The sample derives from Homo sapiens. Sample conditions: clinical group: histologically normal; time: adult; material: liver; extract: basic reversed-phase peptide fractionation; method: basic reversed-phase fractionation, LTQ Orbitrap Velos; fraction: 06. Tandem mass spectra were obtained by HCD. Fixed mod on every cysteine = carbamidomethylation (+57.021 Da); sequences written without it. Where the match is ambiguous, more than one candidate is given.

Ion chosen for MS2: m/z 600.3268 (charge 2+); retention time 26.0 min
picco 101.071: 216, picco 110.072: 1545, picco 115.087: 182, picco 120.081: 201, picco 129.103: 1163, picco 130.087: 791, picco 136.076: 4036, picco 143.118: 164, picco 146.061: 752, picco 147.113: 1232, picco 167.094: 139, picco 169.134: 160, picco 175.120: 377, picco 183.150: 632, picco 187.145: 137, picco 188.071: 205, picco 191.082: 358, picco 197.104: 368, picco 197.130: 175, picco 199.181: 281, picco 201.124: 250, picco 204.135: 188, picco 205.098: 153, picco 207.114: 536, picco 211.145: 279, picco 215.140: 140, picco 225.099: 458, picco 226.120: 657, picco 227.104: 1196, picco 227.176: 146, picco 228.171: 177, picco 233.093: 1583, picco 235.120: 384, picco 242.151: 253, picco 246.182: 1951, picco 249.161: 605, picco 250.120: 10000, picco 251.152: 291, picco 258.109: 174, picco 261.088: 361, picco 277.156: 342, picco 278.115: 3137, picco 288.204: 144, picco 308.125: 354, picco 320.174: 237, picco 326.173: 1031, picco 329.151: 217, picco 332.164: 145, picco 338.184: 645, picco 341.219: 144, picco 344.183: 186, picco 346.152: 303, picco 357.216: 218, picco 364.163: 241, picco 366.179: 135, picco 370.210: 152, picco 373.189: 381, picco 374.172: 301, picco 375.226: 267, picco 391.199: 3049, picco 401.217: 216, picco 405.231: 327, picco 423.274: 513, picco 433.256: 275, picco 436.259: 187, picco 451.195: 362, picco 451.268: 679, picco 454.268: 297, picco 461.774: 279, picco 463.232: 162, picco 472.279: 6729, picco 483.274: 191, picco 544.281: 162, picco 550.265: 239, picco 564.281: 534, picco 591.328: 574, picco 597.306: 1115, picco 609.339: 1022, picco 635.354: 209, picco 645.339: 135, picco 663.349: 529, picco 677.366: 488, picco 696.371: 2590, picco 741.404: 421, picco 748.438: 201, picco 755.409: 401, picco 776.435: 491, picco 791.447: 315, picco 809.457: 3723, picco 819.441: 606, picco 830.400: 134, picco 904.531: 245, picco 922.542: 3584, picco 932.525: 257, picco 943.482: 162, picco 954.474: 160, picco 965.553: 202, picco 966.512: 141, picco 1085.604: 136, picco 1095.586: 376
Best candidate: NYLLSHPEVK
Match probability: 99%
Theoretical neutral mass: 1198.6346 Da; Error: +3.7 ppm; Explained intensity: 76%; Cleavages seen: 9 of 9; Precursor neutral mass: 1198.639 Da; Order taken from the database: none
Ion assignments: imm. H (110.072); y1-H2O (129.103); y1-NH3 (130.087); imm. Y (136.076); y1 (147.113); SH-CO internal (197.104); LL-CO internal (199.181); LS internal (201.124); SH internal (225.099); PE internal (227.104); LL internal (227.176); y2-H2O (228.171); HP internal (235.120); y2 (246.182); YL-CO internal (249.161); a2 (250.120); b2-NH3 (261.088); YL internal (277.156); b2 (278.115); LSH-H2O internal (320.174); PEV internal (326.173); LSH internal (338.184); HPE-H2O internal (346.152); y3-H2O (357.216); HPE internal (364.163); b3-H2O (373.189); b3-NH3 (374.172); y3 (375.226); b3 (391.199); y7++ (405.231); SHPE internal (451.195); LLSH internal (451.268); y4-H2O (454.268); y8++ (461.774); HPEV internal (463.232); y4 (472.279); parent-H2O++ (591.328); y5 (609.339); y6 (696.371); y7-H2O (791.447); y7 (809.457); y8-H2O (904.531); y8 (922.542); b8 (954.474); y9 (1085.604)